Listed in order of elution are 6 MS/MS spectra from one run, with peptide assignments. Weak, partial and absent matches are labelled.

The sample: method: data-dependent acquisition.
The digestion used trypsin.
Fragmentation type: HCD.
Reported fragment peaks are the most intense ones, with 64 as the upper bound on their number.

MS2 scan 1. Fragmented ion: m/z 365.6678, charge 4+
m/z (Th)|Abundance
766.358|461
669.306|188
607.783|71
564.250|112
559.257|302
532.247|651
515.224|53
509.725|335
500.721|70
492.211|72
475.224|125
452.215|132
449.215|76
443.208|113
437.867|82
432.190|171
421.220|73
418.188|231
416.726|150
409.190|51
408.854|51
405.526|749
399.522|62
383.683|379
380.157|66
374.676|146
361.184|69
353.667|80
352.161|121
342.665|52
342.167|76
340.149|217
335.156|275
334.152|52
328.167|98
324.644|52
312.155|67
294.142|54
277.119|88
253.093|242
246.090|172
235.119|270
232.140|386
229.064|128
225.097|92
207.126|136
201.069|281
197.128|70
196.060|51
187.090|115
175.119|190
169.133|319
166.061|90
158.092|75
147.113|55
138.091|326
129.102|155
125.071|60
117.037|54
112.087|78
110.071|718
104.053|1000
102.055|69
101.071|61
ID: MNPVDHPHGGGEGR
Certainty: near certain
Chemical formula: C59H90N22O20S | Precursor error: -0.1 ppm | Residues whose order the peaks leave open: M1-N2
Ion assignments: 102.055 [imm(E)] | 104.053 [imm(M)] | 110.071 [imm(H)] | 112.087 [imm(R-17)] | 158.092 [y1-17] | 169.133 [internal-PV-28] | 175.119 [y1] | 197.128 [internal-PV] | 207.126 [internal-HP-28] | 225.097 [internal-DH-28] | 229.064 [b2-17] | 232.140 [y2] | 235.119 [internal-HP] | 246.090 [b2] | 253.093 [internal-DH] | 312.155 [internal-PVD] | 335.156 [y7(2+)] | 340.149 [y10(3+)] | 352.161 [internal-VDH] | 361.184 [y3] | 374.676 [y8-18(2+)] | 383.683 [y8(2+)] | 405.526 [y12(3+)] | 443.208 [y9-18(2+)] | 449.215 [internal-PVDH] | 452.215 [y9(2+)] | 475.224 [y5] | 500.721 [y10-18(2+)] | 509.725 [y10(2+)] | 515.224 [y6-17] | 532.247 [y6] | 559.257 [y11(2+)] | 607.783 [y12(2+)] | 669.306 [y7] | 766.358 [y8]

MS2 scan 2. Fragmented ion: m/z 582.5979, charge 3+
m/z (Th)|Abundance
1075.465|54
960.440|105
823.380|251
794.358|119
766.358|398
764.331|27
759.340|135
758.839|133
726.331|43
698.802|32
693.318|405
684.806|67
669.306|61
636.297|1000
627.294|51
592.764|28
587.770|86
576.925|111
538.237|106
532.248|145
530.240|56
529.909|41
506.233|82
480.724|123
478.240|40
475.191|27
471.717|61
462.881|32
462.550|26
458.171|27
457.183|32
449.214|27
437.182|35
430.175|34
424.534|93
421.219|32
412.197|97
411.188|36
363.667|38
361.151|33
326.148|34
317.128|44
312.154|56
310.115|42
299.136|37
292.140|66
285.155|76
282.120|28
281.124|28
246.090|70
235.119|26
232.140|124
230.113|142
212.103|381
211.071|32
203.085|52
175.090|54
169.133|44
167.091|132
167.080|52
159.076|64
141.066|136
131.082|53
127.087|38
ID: GTAMNPVDHPH(cam)GGGEGR
Certainty: likely
Alternatives: GTAMNPVDHPHGGGE(cam)GR - long shot
The peaks do not settle the modification site.
Ion assignments for the leading candidate: 131.082 [a2] | 141.066 [b2-18] | 159.076 [b2] | 175.090 [internal-AM-28] | 203.085 [internal-AM] | 212.103 [b3-18] | 230.113 [b3] | 232.140 [y2] | 235.119 [internal-HP] | 246.090 [internal-MN] | 292.140 [internal-PH(cam)] | 312.154 [internal-PVD] | 317.128 [internal-AMN] | 361.151 [b4] | 363.667 [y7(2+)] | 412.197 [y8(2+)] | 449.214 [internal-PVDH] | 457.183 [b5-18] | 458.171 [b5-17] | 471.717 [y9-18(2+)] | 480.724 [y9(2+)] | 529.909 [y15(3+)] | 530.240 [y15(3+) M+1] | 532.248 [y6] | 538.237 [y10(2+)] | 576.925 [precursor-17(3+)] | 587.770 [y11(2+)] | 627.294 [y12-18(2+)] | 636.297 [y12(2+)] | 684.806 [y13-17(2+)] | 693.318 [y13(2+)] | 726.331 [y7] | 758.839 [y14(2+)] | 759.340 [y14(2+) M+1] | 794.358 [y15(2+)] | 823.380 [y8] | 960.440 [y9] | 1075.465 [y10]

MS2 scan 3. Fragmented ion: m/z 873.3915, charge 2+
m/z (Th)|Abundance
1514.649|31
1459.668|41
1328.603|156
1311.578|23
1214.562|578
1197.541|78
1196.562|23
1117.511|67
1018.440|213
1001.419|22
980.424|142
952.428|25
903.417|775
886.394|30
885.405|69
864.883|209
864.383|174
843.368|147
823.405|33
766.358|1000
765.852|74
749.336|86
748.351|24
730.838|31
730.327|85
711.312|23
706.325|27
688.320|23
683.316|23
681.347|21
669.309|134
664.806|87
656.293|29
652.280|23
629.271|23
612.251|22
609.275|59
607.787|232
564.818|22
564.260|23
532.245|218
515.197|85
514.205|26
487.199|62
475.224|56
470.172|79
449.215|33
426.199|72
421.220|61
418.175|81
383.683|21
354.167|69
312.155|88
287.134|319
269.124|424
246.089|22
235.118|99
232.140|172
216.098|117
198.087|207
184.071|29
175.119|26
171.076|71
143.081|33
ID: (cam)-GTAMNPVDHPHGGGEGR
Certainty: likely
Ion assignments: 175.119 [y1] | 198.087 [b2-18] | 216.098 [b2] | 232.140 [y2] | 235.118 [internal-HP] | 246.089 [internal-MN] | 269.124 [b3-18] | 287.134 [b3] | 312.155 [internal-PVD] | 383.683 [y8(2+)] | 418.175 [b4] | 426.199 [internal-NPVD] | 449.215 [internal-PVDH] | 475.224 [y5] | 514.205 [b5-18] | 515.197 [b5-17] | 532.245 [y6] | 607.787 [y12(2+)] | 612.251 [b6-17] | 629.271 [b6] | 652.280 [y7-17] | 669.309 [y7] | 711.312 [b7-17] | 730.327 [y14(2+)] | 748.351 [y8-18] | 749.336 [y8-17] | 765.852 [y15(2+)] | 766.358 [y8] | 843.368 [b8] | 864.383 [precursor-18(2+)] | 864.883 [precursor-17(2+)] | 885.405 [y9-18] | 886.394 [y9-17] | 903.417 [y9] | 952.428 [a9] | 980.424 [b9] | 1001.419 [y10-17] | 1018.440 [y10] | 1117.511 [y11] | 1196.562 [y12-18] | 1197.541 [y12-17] | 1214.562 [y12] | 1514.649 [b15]

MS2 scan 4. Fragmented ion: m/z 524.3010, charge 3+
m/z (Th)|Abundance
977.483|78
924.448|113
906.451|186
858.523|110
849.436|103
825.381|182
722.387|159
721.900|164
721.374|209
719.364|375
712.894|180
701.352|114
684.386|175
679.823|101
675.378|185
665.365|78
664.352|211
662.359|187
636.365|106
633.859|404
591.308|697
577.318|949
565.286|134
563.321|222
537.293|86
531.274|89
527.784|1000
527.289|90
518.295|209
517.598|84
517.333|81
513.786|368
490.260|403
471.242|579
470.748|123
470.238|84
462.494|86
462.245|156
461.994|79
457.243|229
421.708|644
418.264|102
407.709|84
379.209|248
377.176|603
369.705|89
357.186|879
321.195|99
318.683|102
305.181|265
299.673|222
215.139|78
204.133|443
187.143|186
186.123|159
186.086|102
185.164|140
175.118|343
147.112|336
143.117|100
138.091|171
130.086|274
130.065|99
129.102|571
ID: (cam)-IRRDDEVIVLTGK
Certainty: toss-up
Alternatives: IRRD(cam)DEVIVLTGK - long shot
The peaks do not settle the modification site.
Ion assignments for the leading candidate: 129.102 [y1-18] | 130.086 [y1-17] | 143.117 [a1] | 147.112 [y1] | 186.123 [y2-18] | 187.143 [internal-LT-28] | 204.133 [y2] | 215.139 [internal-LT] | 299.673 [b4(2+)] | 305.181 [y3] | 357.186 [b5(2+)] | 418.264 [y4] | 421.708 [b6(2+)] | 471.242 [b7(2+)] | 517.333 [y5] | 518.295 [precursor-18(3+)] | 527.784 [b8(2+)] | 577.318 [b9(2+)] | 633.859 [b10(2+)] | 675.378 [b11-18(2+)] | 684.386 [b11(2+)] | 712.894 [b12(2+)] | 825.381 [b6-17] | 858.523 [y8] | 924.448 [b7-17]

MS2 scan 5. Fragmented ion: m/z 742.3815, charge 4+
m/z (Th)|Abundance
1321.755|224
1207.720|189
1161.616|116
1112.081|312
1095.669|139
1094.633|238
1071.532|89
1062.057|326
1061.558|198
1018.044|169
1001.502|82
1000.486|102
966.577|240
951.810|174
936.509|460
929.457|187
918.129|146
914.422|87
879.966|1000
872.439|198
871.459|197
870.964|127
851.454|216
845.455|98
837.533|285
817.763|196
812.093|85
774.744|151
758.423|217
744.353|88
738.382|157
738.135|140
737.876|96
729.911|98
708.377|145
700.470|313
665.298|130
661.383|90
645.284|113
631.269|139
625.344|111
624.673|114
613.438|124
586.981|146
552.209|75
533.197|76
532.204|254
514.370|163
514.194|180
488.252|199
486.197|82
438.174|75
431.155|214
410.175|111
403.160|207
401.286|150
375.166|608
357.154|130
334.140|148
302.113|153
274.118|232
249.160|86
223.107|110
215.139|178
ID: LTN(-nh3)GFEVTSYIGGEGHNLQEHSVILIR
Certainty: likely
Ion assignments: 215.139 [b2] | 302.113 [internal-N(-nh3)GF] | 334.140 [internal-GFE] | 401.286 [y3] | 403.160 [internal-TN(-nh3)GF] | 431.155 [internal-N(-nh3)GFE] | 438.174 [internal-EGHN] | 514.370 [y4] | 586.981 [y16(3+)] | 613.438 [y5] | 624.673 [y17(3+)] | 645.284 [b6] | 661.383 [y11(2+)] | 700.470 [y6] | 729.911 [y12(2+)] | 737.876 [precursor-18(4+)] | 744.353 [b7] | 758.423 [y13(2+)] | 774.744 [y21(3+)] | 817.763 [y22(3+)] | 837.533 [y7] | 851.454 [y15(2+)] | 870.964 [y16-18(2+)] | 871.459 [y16-17(2+)] | 879.966 [y16(2+)] | 914.422 [b9-18] | 918.129 [y25(3+)] | 936.509 [y17(2+)] | 951.810 [y26(3+)] | 966.577 [y8] | 1018.044 [y18(2+)] | 1061.558 [y19(2+)] | 1062.057 [y19(2+) M+1] | 1094.633 [y9] | 1112.081 [y20(2+)] | 1161.616 [y21(2+)] | 1207.720 [y10] | 1321.755 [y11]

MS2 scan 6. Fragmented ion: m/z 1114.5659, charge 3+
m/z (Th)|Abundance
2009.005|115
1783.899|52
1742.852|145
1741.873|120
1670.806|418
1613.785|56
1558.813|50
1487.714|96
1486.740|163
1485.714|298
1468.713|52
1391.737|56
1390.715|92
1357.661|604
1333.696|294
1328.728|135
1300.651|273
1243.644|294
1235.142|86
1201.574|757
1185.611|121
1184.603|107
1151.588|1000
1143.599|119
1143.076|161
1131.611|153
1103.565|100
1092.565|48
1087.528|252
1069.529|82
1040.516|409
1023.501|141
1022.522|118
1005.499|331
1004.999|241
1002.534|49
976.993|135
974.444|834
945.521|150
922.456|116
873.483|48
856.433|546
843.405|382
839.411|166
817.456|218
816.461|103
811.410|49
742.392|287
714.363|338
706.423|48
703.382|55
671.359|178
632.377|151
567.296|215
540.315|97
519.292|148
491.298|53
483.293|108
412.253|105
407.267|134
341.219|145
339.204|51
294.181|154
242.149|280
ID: LQVAAGMANPSPPVGPALGQQGVNIMEFC(cam)K(ac)AF
Certainty: very likely
Chemical formula: C148H233N39O43S3 | Precursor error: +10.5 ppm | Residues whose order the peaks leave open: L1-Q2, P10-S11, P12-V14, P16-A17, L18-Q20, Q21-F32
Ion assignments: 242.149 [b2] | 294.181 [internal-PPV] | 339.204 [internal-GPAL] | 341.219 [b3] | 412.253 [b4] | 483.293 [b5] | 519.292 [internal-PPVGPA] | 540.315 [b6] | 671.359 [b7] | 742.392 [b8] | 839.411 [b9-17] | 856.433 [b9] | 1004.999 [y18(2+)] | 1005.499 [y18(2+) M+1] | 1022.522 [b11-18] | 1023.501 [b11-17] | 1040.516 [b11] | 1143.076 [y21-17(2+)] | 1151.588 [y21(2+)] | 1300.651 [y24(2+)] | 1333.696 [b14] | 1390.715 [b15] | 1485.714 [y12] | 1558.813 [b17]